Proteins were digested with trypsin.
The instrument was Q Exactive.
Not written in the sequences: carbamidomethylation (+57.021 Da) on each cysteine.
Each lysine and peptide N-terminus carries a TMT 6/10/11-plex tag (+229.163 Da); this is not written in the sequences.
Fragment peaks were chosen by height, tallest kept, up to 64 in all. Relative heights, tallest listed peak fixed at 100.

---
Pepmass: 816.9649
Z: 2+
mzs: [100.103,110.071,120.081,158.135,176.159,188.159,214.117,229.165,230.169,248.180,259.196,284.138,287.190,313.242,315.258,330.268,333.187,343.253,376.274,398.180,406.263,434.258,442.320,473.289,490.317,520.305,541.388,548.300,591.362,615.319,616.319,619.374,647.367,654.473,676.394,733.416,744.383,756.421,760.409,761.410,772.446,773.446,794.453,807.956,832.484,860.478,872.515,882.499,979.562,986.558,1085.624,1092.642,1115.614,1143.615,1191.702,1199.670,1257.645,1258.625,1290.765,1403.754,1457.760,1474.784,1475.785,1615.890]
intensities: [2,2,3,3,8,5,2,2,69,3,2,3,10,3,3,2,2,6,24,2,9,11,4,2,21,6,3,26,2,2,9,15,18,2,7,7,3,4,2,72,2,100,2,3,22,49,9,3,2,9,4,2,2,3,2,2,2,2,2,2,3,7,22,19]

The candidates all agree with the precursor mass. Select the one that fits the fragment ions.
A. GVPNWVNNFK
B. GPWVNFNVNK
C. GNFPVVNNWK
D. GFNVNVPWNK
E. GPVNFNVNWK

The answer is GFNVNVPWNK, option D.

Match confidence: 99%
What each peak is:
| m/z | ion |
|---|---|
| 773.446 | y4+ |
| 761.410 | b5+ |
| 230.169 | whole tag |
| 860.478 | b6+ |
| 548.300 | b3+ |
| 376.274 | y1+ |
| 832.484 | a6+ |
| 490.317 | y2+ |
| 647.367 | b4+ |
| 619.374 | a4+ |
| 434.258 | b2+ |
| 287.190 | b1+ |
| 872.515 | y5+ |
| 986.558 | y6+ |
| 406.263 | a2+ |
| 733.416 | a5+ |
| 676.394 | y3+ |
| 520.305 | a3+ |
| 1085.624 | y7+ |
| 756.421 | y4-NH3+ |
| 1143.615 | b8+ |
| 120.081 | immonium F |
| 284.138 | int PW |
| 744.383 | b5-NH3+ |
| 807.956 | precursor-H2O++ |
| 259.196 | a1+ |
| 398.180 | int PWN |
| 473.289 | y2-NH3+ |
| 1257.645 | b9+ |
| 214.117 | int NV |
| 1199.670 | y8+ |
| 1115.614 | a8+ |